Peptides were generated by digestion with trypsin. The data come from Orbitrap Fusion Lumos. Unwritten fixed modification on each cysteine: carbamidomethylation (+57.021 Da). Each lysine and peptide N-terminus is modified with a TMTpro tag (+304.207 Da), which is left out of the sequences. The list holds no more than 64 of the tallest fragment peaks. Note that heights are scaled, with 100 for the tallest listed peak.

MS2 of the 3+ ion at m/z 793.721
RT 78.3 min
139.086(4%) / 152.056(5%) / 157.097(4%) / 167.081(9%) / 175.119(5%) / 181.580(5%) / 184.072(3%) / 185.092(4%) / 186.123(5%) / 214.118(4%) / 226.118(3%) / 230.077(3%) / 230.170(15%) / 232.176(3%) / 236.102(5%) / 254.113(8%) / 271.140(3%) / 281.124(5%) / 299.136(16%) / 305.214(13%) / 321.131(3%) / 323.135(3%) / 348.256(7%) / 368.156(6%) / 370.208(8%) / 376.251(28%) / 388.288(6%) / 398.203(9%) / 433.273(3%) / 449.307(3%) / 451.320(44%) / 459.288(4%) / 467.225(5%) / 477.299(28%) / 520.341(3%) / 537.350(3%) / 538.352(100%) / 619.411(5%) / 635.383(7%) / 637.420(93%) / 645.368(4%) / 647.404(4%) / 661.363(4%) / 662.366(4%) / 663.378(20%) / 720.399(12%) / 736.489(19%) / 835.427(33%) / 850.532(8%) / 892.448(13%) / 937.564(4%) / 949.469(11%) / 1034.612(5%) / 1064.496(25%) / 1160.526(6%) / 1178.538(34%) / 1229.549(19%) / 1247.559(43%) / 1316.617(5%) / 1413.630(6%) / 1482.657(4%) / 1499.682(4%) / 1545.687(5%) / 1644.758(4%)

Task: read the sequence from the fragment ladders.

Precursor neutral mass is 2378.141 Da (m/z 793.721, charge state 3+).

y series, read from the C-terminus, beginning at water plus a proton (19.018):
y1 451.320: +432.302 = K(+304.21)
y2 538.352: +87.032 = S
y3 637.420: +99.068 = V
y4 736.489: +99.069 = V
y5 850.532: +114.043 = N
y6 937.564: +87.032 = S
y7 1034.612: +97.048 = P
Interval from the last y ion to the full peptide (MH+): 1344.54 = a gap that this step does not resolve

b series, read from the N-terminus, starting from a proton (1.007):
b1 376.251: +375.244 = A with the terminal +304.21
b2 477.299: +101.048 = T
b3 663.378: +186.079 = W
b4 720.399: +57.021 = G
b5 835.427: +115.028 = D
b6 892.448: +57.021 = G
b7 949.469: +57.021 = G
b8 1064.496: +115.027 = D
b9 1178.538: +114.042 = N

The complement of y 1034.612 lies 167.01 from b 1178.538: S(+79.97)

Calculated mass 2378.140 Da; matched peptide ATWGDGGDNS[Phospho]PSNVVSK.

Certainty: 99%
Fragment ions: internal PS-28 = 157.097, internal PS-18 = 167.081, internal PS = 185.092, internal NV-28 = 186.123, internal NV = 214.118, internal DN = 230.077, internal PSN-18 = 281.124, internal PSN = 299.136, whole tag = 305.214, a1 = 348.256, b1 = 376.251, internal PSNV = 398.203, a2 = 449.307, y1 = 451.320, b2-18 = 459.288, b2 = 477.299, y2-18 = 520.341, y2 = 538.352, y3-18 = 619.411, a3 = 635.383, y3 = 637.420, b3-18 = 645.368, b3 = 663.378, b4 = 720.399, y4 = 736.489, b5 = 835.427, y5 = 850.532, b6 = 892.448, y6 = 937.564, b7 = 949.469, y7 = 1034.612, b8 = 1064.496, b9-18 = 1160.526, b9 = 1178.538, b10-98 = 1247.559, b13-98 = 1545.687, b14-98 = 1644.758